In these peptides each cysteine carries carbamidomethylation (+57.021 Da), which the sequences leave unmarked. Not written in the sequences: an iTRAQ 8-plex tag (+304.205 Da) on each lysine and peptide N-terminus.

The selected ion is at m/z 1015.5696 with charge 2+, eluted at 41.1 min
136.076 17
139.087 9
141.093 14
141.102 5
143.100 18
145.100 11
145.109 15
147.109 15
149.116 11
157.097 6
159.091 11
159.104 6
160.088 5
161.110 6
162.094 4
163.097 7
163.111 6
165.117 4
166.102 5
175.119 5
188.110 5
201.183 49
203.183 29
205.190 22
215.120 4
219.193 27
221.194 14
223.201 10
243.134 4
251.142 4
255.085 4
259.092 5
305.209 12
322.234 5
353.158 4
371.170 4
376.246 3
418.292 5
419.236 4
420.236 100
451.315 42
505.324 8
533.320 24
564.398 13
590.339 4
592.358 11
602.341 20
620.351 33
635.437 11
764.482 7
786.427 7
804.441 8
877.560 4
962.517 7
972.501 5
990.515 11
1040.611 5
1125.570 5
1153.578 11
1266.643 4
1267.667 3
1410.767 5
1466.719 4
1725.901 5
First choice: DLSPSWYIEALK
Confidence in the match: 99%
Modified residues: only the fixed ones
Elemental formula: C81[13C]14H148N20[15N]2O26
Monoisotopic mass: 2029.1346 Da
Precursor error: -4.9 ppm
Explained intensity: 52%
Bonds covered: 10 of 11
From protein: Phycocyanin alpha subunit (cpcA1, B0JHB6)
Protein positions: 123-134
Precursor neutral mass: 2029.125 Da
Order taken from the database: P4-S5
Fragment annotation: b1 (420.24), y1 (451.32), b3 (620.35), b2 (533.32), b3-H2O (602.34), Imm-Y (136.08), y2 (564.40), cleaved tag (305.21), b6 (990.52), y3 (635.44), a3 (592.36), b7 (1153.58), Imm-W (159.09), a2 (505.32), b5 (804.44), y4 (764.48), a6 (962.52), b5-H2O (786.43), y9 (1410.77), b6-H2O (972.50), y6 (1040.61), b8 (1266.64), int(IE) (243.13), y5 (877.56), b10 (1466.72), int(PSW) (371.17), int(PSW-H2O) (353.16)

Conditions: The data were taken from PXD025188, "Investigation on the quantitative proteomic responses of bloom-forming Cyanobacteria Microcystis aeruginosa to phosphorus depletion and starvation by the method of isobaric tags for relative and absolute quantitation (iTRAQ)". Sample origin: Microcystis aeruginosa. Sample conditions: strain: FACHB-905; material: cells; medium: BG-11 with varied phosphorus; time: 7 days; mixed conditions: phosphorus 5.4 mg/L (2 replicates), 0.054 mg/L (3 replicates), 0 mg/L (3 replicates); fraction: SCX fraction 5. The protease here was trypsin. Recorded with HCD fragmentation (instrument: Q Exactive HF).